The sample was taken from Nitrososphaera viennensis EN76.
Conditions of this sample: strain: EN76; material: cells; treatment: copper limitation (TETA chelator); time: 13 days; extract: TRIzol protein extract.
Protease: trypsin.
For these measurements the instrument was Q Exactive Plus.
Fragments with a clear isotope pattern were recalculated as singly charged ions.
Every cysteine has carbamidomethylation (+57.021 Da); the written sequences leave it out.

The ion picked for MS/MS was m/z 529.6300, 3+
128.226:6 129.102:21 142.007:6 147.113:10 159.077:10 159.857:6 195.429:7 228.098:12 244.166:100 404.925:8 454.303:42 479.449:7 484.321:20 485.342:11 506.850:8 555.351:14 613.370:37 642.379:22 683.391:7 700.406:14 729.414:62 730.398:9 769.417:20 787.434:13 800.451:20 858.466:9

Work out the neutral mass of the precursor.
The calculation (m/z − 1.00728) × 3 returns 1585.868 Da.

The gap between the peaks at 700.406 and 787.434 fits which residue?
Measured gap 87.028 versus residue mass 87.032: a match to serine (S).

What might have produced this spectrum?
TRLIESSASSTPLPK
Est. probability: 99%

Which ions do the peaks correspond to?
129.102 [y1-H2O]; 147.113 [y1]; 159.077 [internal SA]; 244.166 [y2]; 454.303 [y4]; 484.321 [b4]; 555.351 [y5]; 613.370 [b5]; 642.379 [y6]; 700.406 [b6]; 729.414 [y7]; 769.417 [b7-H2O]; 787.434 [b7]; 800.451 [y8]; 858.466 [b8]

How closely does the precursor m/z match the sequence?
Theory gives m/z 529.6298; the error is then +0.4 ppm.

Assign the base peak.
m/z 244.166 is due to y2, that is, the last 2 residues (PK), charge 1+.

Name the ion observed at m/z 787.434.
That's b7 at m/z 787.434, in other words the first 7 residues (TRLIESS), charge 1+.

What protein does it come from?
DNA polymerase sliding clamp (pcn, A0A060HU81), residues 113 to 127.